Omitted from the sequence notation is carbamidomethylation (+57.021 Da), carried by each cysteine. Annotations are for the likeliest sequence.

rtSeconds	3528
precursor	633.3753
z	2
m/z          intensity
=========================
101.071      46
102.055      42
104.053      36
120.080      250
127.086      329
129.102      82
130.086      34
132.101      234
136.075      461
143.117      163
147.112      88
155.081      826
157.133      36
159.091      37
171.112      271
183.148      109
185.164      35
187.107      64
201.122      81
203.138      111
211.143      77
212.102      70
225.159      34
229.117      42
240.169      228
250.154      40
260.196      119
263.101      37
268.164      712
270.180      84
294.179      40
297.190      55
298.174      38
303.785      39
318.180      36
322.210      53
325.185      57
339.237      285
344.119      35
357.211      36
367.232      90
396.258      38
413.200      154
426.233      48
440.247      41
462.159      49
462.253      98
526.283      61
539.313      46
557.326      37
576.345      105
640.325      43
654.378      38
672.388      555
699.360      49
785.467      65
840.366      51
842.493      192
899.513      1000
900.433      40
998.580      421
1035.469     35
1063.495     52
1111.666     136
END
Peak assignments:
899.513  y9+
155.081  b2+
268.164  b3+
672.388  y6+
998.580  y10+
127.086  a2+
339.237  a4+
171.112  int. GL
240.169  a3+
842.493  y8+
143.117  int. GL-CO
413.200  int. PLSD
1111.666  y11+
260.196  y2+
183.148  int. PL-CO
576.345  b7-H2O+
462.253  y4+
367.232  b4+
147.112  y1+
270.180  int. LVG
129.102  y1-H2O+
201.122  int. LS
211.143  int. PL
785.467  y7+
526.283  int. PLSDL
325.185  int. GGLP
229.117  int. DL
250.154  b3-H2O+
654.378  y6-H2O+
298.174  int. PLS
557.326  y5-H2O+
357.211  y3-H2O+
130.086  y1-NH3+
Assignment: GPLVGGLPLSDLK (99%)
Modified residues: none; Formula: C58H100N14O17; Theoretical neutral mass: 1264.7391 Da; Source protein: Uncharacterized protein LOC116305227 (LOC116305227, A0A6P8IVF0); Location: 439-451; Residues whose order the peaks leave open: G1-P2, P8-L9, S10-D11

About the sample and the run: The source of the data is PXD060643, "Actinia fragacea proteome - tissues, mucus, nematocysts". Organism: Actinia fragacea. Sample conditions: extract: SDT buffer protein extract, trypsin digest. Digest: trypsin. How were the spectra acquired? On Q Exactive HF, using HCD.